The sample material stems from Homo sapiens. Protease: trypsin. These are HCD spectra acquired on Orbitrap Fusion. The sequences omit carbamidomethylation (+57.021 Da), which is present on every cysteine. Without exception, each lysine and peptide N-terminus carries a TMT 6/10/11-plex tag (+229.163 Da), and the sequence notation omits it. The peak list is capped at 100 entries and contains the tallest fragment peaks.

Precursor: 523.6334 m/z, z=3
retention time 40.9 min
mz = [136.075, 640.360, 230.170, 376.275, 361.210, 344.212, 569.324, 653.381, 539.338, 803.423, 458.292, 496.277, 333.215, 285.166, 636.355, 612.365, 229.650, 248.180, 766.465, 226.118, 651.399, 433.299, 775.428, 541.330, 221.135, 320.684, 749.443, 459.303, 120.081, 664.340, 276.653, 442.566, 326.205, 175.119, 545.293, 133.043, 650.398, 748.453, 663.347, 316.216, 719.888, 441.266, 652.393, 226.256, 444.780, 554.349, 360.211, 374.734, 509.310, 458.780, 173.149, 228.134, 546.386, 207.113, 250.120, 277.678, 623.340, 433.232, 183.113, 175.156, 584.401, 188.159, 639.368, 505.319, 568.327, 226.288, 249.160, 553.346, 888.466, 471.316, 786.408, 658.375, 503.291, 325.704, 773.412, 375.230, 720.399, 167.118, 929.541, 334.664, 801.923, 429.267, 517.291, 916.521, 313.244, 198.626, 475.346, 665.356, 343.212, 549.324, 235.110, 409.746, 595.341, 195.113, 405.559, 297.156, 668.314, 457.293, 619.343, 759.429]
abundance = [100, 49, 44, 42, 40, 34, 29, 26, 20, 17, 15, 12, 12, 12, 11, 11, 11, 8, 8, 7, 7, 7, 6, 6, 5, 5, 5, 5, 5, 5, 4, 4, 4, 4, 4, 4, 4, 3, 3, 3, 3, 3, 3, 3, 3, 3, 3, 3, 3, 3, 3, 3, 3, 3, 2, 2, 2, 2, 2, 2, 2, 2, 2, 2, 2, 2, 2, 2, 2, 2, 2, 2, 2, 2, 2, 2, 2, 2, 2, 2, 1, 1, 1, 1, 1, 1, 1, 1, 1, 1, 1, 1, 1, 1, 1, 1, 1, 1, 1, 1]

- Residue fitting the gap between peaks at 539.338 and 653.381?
  Measured gap 114.043 versus residue mass 114.043: a match to asparagine (N).

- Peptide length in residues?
  The peptide is 9 residues long.

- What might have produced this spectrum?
  - NPQAYLNYK (almost certain)

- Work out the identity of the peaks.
  136.075 = imm. Y; 207.113 = internal AY-CO; 226.118 = internal PQ; 228.134 = internal LN; 230.170 = intact tag; 235.110 = internal AY; 297.156 = internal PQA; 316.216 = a1; 344.212 = b1; 376.275 = y1; 441.266 = b2; 539.338 = y2; 541.330 = a3; 569.324 = b3; 612.365 = a4; 623.340 = b4-NH3; 636.355 = y3-NH3; 640.360 = b4; 653.381 = y3; 748.453 = y4-H2O; 749.443 = y4-NH3; 766.465 = y4; 775.428 = a5; 803.423 = b5

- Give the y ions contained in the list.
  y1, y2, y3 and y4.

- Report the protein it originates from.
  General transcription factor 3C polypeptide 1 (GTF3C1, Q12789), residues 1326 to 1334.